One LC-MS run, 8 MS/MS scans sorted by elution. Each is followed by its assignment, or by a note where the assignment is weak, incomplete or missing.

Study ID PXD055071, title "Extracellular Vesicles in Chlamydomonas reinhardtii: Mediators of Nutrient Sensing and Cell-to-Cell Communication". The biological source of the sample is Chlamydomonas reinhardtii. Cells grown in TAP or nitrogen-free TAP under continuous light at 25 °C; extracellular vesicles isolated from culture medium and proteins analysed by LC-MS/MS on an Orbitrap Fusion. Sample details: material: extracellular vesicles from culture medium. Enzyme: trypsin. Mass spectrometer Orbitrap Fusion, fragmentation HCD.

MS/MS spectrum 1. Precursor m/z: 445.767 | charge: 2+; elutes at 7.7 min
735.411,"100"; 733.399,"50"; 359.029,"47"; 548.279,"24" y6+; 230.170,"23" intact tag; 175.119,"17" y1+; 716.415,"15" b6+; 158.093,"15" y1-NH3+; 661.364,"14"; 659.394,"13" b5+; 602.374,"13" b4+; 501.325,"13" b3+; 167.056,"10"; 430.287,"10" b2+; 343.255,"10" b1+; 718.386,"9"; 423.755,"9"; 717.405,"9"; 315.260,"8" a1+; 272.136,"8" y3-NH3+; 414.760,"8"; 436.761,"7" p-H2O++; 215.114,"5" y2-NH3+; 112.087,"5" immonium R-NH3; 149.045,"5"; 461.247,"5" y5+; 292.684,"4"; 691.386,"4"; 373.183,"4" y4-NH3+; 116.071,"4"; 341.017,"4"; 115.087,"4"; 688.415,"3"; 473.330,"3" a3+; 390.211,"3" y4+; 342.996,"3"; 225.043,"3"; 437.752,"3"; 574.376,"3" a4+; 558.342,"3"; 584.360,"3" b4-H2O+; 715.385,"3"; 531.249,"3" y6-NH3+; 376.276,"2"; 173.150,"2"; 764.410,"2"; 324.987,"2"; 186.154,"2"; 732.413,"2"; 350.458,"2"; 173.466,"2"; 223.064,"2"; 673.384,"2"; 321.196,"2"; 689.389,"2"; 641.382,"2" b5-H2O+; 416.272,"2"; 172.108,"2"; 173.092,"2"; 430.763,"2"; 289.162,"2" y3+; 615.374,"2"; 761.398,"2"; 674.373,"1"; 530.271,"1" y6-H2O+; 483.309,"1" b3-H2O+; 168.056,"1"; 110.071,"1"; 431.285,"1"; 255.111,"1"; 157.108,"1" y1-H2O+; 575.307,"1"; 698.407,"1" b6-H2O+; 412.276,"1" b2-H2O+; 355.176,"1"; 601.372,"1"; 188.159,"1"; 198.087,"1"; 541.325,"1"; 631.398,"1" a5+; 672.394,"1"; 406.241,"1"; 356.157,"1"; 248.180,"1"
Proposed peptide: [TMT6plex]-LSATGGR (0.90)

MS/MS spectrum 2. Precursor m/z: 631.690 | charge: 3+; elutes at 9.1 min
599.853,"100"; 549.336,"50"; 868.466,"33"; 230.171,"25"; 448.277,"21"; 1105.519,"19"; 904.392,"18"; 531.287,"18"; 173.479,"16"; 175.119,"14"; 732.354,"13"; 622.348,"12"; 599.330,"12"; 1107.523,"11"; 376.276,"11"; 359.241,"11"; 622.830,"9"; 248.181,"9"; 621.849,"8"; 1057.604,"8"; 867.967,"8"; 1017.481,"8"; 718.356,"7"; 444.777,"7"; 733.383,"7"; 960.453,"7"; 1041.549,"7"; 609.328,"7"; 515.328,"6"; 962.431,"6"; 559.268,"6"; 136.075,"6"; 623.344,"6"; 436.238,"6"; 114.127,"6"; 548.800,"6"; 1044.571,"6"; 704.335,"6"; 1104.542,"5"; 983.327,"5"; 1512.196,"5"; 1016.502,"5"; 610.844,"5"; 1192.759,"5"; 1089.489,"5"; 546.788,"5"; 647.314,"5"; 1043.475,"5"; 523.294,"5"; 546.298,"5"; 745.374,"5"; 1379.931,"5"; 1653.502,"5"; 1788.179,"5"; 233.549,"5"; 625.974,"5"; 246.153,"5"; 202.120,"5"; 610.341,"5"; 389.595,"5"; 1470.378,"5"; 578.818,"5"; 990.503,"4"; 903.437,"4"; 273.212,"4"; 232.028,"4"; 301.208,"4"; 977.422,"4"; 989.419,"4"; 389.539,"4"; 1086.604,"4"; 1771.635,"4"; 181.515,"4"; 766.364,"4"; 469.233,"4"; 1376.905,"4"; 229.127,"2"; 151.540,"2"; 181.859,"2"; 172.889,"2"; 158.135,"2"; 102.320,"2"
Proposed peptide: unknown

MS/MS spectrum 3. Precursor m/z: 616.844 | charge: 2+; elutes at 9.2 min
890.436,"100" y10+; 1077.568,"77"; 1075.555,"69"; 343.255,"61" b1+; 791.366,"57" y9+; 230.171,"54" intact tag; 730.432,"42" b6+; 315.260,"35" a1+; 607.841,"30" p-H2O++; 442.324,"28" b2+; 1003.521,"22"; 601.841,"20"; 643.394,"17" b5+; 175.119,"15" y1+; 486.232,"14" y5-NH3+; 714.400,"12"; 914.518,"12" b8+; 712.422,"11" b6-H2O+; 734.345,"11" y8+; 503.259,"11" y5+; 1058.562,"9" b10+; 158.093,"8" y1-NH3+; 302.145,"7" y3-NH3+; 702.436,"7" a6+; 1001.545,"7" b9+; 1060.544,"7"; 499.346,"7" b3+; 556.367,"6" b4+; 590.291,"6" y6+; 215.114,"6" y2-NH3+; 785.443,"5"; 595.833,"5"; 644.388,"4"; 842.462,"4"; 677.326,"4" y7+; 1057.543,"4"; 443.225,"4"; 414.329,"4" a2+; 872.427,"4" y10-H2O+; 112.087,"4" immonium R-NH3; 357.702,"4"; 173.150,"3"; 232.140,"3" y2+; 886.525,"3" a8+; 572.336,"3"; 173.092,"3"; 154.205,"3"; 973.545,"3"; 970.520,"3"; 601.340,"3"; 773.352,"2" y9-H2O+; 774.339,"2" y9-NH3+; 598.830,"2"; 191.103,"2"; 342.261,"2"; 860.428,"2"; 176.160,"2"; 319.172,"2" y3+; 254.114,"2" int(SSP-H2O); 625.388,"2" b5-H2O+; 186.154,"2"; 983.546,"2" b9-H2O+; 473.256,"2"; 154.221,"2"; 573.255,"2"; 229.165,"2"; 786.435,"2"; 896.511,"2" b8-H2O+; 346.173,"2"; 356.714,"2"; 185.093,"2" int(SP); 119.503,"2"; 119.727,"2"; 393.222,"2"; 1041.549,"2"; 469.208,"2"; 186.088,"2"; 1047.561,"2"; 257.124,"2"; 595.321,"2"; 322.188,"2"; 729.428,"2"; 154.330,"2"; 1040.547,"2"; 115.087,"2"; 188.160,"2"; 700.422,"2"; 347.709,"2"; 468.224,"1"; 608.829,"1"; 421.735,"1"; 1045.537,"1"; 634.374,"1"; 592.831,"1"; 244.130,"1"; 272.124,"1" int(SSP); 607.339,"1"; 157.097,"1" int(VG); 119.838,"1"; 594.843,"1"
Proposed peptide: [TMT6plex]-IVGGSSPSSGR (0.99)

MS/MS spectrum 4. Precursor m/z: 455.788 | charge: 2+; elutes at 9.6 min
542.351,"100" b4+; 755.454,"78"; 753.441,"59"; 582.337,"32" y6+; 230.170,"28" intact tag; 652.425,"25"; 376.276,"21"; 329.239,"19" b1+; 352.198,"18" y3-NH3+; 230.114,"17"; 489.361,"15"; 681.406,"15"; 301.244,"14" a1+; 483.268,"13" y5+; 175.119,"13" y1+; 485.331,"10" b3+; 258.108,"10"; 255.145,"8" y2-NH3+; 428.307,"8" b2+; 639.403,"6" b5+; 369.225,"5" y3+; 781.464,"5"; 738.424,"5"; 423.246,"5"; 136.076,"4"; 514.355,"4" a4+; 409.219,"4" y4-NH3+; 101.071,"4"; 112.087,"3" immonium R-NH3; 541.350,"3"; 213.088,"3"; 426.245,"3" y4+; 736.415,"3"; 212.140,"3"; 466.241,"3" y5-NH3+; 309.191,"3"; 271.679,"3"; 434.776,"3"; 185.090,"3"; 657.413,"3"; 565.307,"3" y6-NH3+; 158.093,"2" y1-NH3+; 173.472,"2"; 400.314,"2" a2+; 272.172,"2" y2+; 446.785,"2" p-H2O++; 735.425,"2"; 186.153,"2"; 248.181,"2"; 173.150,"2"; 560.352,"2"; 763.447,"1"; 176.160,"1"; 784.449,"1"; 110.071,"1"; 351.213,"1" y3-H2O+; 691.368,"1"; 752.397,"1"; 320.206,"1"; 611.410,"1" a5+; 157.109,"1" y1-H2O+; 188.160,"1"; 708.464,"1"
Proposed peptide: [TMT6plex]-VVGGPPR (0.95)

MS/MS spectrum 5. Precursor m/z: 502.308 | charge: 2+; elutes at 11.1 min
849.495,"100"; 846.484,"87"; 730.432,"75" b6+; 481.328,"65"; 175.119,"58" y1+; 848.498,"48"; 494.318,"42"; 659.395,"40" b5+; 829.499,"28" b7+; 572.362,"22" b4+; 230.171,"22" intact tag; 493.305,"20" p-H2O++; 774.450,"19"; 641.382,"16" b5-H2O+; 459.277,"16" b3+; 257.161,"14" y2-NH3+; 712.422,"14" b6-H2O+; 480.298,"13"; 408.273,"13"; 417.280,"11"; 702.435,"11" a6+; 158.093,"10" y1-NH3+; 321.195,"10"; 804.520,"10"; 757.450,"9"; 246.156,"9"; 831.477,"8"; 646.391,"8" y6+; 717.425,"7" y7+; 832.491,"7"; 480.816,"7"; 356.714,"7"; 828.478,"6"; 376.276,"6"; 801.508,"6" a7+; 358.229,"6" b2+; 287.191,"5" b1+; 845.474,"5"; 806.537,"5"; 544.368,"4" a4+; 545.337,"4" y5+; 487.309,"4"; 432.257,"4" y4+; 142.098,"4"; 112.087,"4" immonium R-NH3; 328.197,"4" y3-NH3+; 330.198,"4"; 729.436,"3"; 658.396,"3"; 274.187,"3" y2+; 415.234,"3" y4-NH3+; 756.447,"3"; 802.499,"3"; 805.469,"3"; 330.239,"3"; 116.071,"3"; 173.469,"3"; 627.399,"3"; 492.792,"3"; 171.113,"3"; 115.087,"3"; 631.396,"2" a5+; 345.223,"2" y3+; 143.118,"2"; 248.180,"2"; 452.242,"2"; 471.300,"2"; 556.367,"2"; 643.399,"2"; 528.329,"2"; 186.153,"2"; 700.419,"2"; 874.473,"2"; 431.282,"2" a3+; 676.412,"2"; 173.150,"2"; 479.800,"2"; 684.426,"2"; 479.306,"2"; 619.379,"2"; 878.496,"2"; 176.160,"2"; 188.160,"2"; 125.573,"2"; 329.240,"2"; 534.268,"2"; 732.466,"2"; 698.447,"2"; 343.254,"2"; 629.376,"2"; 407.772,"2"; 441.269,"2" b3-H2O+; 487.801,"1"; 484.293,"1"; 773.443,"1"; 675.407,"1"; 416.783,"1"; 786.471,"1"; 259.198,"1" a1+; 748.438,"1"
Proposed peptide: [TMT6plex]-GATLSAVR (0.98)

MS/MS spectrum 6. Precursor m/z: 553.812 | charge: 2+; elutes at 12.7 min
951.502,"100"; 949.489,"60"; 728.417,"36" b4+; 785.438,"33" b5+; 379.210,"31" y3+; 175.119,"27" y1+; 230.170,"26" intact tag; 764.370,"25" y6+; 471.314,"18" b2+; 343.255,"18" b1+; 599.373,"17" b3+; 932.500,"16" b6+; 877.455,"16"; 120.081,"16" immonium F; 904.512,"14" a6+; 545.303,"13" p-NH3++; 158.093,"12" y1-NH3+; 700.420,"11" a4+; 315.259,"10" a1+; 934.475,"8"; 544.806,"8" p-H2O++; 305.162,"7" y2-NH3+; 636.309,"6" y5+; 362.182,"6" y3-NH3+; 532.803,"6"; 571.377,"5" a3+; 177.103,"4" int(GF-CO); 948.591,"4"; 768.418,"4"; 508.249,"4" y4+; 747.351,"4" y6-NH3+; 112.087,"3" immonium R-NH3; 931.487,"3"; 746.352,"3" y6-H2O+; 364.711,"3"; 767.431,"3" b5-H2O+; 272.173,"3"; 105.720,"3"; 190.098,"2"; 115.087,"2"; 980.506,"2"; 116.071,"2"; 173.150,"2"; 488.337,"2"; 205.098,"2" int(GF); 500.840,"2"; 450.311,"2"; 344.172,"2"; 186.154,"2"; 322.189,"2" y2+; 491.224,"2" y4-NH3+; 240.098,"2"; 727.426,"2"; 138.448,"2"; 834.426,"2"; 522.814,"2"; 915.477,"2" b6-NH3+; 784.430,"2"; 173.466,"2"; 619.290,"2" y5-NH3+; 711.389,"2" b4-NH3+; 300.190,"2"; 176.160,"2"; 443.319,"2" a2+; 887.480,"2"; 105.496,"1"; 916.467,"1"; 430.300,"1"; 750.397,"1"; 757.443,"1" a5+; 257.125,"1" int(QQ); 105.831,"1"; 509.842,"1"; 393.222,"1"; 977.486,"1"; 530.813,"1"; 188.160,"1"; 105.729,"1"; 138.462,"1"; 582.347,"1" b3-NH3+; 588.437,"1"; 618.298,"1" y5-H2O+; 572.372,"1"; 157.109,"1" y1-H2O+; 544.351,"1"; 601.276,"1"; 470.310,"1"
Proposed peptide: [TMT6plex]-LQQEGFR (0.95)

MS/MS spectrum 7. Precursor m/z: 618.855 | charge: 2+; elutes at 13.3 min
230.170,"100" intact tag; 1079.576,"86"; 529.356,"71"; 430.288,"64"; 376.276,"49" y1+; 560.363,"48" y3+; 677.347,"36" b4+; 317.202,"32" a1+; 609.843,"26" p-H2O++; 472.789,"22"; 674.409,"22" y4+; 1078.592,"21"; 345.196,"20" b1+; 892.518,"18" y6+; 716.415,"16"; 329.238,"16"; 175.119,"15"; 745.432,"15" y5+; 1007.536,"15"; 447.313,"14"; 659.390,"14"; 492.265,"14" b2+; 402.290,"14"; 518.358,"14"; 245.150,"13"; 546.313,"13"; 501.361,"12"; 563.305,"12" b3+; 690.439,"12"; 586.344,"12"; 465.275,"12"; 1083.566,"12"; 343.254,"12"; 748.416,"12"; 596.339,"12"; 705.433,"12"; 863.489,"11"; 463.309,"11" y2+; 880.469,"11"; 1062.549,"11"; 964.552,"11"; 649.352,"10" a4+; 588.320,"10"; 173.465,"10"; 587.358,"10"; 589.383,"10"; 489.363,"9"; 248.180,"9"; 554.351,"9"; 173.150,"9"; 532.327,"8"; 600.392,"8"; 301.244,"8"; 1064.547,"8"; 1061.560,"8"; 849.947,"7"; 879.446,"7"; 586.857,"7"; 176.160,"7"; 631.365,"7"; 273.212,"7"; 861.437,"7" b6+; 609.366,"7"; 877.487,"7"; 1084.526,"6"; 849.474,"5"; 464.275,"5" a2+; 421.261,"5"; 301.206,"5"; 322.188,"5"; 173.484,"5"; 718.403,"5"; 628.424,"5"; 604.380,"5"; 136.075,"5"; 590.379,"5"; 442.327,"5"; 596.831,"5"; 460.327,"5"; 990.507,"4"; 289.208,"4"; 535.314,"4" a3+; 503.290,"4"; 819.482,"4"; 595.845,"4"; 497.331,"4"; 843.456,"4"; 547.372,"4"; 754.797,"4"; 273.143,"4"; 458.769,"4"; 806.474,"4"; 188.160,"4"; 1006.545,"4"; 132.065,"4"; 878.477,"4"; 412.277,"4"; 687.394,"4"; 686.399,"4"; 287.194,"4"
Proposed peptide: [TMT6plex]-DFANPSK[TMT6plex] (0.90)

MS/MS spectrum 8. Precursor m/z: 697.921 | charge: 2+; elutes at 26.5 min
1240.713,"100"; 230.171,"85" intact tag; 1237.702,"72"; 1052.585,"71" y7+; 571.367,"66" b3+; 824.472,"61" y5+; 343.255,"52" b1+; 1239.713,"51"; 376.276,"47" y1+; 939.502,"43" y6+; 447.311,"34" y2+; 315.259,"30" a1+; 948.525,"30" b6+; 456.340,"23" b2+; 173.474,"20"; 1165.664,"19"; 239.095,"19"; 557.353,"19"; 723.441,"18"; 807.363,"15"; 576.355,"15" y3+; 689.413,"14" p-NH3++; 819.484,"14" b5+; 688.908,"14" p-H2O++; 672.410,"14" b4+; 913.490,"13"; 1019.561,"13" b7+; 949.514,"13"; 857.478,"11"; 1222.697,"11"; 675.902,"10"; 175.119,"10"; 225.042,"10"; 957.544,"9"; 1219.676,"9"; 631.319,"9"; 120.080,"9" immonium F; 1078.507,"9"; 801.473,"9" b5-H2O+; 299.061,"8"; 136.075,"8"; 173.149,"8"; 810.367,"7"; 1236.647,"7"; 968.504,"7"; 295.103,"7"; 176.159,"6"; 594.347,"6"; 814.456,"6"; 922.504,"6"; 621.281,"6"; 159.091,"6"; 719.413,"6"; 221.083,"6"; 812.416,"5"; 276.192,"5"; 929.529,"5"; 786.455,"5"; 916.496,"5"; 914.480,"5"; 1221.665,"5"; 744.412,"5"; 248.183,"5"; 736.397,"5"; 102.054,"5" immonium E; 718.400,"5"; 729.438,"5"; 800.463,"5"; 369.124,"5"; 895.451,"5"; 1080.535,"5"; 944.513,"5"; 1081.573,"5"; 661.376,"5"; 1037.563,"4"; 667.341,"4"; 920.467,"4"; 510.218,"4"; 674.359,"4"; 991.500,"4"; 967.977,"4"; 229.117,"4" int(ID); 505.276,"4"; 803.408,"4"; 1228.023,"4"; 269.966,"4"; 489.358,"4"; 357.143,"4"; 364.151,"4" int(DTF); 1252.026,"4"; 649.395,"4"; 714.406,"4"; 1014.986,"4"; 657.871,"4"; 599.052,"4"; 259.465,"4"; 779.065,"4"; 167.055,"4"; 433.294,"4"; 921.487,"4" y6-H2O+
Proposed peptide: [TMT6plex]-IIDTFEAK[TMT6plex] (0.95)